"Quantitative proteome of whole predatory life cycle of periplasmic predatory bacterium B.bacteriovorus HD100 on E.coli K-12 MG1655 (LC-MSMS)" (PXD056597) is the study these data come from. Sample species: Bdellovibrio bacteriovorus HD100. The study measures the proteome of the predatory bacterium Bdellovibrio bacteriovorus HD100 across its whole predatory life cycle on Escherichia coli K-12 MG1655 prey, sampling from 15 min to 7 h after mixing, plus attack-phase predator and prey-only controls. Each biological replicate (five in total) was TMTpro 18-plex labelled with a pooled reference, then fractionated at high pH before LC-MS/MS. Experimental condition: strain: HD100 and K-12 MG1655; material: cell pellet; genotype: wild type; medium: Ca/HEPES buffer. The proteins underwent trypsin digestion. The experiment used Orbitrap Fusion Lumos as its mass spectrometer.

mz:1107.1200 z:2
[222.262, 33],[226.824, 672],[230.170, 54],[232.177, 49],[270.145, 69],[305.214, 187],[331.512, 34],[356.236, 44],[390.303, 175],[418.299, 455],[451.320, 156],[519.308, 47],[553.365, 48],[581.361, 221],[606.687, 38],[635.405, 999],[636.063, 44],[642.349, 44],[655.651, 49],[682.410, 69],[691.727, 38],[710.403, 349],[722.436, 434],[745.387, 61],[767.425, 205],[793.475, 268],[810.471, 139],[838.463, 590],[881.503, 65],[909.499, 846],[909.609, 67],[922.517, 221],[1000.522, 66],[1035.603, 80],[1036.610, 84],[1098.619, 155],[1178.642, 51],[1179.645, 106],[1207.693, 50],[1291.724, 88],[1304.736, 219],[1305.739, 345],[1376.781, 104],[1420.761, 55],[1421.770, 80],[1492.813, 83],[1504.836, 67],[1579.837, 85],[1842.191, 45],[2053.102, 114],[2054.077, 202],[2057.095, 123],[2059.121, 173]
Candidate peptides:
1) [TMTpro]-LYEGAAPTAIEASPSK[TMTpro], probability 99%
Mods: a TMTpro tag on the N-terminus and a TMTpro tag on K16
Calculated mass: 2212.2236 Da
Precursor error: +0.8 ppm
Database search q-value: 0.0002
From protein: Lipoprotein (Bd1913, Q6MLU2)
Species: Bdellovibrio bacteriovorus
Residues whose order the peaks leave open: T8-A9, P14-S15
Peak assignments: {"635.405": "y3", "909.499": "b6", "838.463": "b5", "418.299": "b1", "722.436": "y4", "710.403": "b3", "1305.739": "y10 isotope", "793.475": "y5", "581.361": "b2", "922.517": "y6", "1304.736": "y10", "767.425": "b4", "305.214": "whole tag", "390.303": "a1", "451.320": "y1", "810.471": "a5", "1291.724": "b10", "1036.610": "y7 isotope", "1035.603": "y7", "1421.770": "b11 isotope", "682.410": "a3", "270.145": "int APT", "881.503": "a6", "1420.761": "b11", "1178.642": "b9", "1207.693": "y9", "553.365": "a2"}